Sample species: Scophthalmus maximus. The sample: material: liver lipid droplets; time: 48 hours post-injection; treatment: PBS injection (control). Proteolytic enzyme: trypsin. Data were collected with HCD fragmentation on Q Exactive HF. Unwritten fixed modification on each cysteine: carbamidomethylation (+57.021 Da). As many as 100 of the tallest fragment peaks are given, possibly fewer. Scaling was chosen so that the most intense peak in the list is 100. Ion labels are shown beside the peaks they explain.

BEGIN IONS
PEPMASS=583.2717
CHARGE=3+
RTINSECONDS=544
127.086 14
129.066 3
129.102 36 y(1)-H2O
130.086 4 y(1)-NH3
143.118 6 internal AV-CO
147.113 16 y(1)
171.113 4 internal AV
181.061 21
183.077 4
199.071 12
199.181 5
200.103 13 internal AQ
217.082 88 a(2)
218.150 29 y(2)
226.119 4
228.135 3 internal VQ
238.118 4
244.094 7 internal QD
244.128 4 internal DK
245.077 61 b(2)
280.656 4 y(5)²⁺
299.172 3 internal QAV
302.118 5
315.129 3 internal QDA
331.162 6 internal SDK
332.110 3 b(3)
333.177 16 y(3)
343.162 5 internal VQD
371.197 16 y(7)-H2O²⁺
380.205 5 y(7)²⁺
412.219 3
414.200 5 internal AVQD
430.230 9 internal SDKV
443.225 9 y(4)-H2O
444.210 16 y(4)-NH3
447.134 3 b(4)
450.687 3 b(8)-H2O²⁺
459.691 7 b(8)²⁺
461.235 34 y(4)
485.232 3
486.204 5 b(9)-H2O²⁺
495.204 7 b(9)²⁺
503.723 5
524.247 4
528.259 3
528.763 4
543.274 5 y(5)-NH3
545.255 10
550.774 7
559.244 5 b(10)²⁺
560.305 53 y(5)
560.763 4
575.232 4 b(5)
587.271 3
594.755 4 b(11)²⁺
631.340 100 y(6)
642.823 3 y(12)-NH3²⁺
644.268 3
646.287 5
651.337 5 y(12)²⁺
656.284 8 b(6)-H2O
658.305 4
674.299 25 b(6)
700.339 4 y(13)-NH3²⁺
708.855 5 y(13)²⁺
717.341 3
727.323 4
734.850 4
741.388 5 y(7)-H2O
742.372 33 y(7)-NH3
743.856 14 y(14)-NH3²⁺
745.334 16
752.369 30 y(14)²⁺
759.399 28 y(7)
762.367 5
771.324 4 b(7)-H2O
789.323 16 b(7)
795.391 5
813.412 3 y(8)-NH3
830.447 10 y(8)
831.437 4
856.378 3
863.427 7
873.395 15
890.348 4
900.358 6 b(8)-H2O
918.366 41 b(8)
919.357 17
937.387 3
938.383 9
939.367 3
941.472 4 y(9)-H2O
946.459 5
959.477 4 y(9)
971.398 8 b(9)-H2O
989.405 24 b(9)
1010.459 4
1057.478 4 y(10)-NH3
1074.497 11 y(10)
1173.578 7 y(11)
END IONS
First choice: DESDKVDEAQAVQDAK, very high
PTMs: none | Precursor mass error: +1.4 ppm | Matched intensity: 79% | Source protein: Annexin (F2P81_015989, A0A6A4SKA7) | Protein positions: 164-179 | Order taken from the database: D1-E2